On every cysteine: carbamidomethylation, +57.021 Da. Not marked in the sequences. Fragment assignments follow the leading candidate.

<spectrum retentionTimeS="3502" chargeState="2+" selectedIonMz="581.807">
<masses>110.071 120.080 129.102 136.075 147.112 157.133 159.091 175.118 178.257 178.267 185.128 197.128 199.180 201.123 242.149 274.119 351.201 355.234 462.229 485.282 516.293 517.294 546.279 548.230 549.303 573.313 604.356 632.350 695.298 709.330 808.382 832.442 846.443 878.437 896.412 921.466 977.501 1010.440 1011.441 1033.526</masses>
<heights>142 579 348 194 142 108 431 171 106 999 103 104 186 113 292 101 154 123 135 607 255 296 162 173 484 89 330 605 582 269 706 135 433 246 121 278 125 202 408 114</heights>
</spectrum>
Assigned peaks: 147.112 is y1+, 548.230 is y5+, 695.298 is y6+, 808.382 is y7+, 921.466 is y8+, 242.149 is b3+, 355.234 is b4+, 129.102 is y1-H2O+, 120.080 is immonium F
Candidate peptides:
1. AGLILFGNDDK | very high
Mods: none
Calculated mass: 1161.6030 Da
Bond coverage: 5 of 10
Likely interfering peptide: RSIQFVDWCPTGFK [z=3] - 351.201 is y3+, 485.282 is b4+, 549.303 is y5+, 632.350 is b5+, 709.330 is y6+, 846.443 is b7+, 1010.440 is y8+

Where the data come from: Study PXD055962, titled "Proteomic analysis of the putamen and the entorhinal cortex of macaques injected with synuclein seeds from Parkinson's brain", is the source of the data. Recorded for this sample: organism: Papio (baboon). Digestion: trypsin. Instrument used: Orbitrap Fusion Lumos. Fragmentation used: HCD.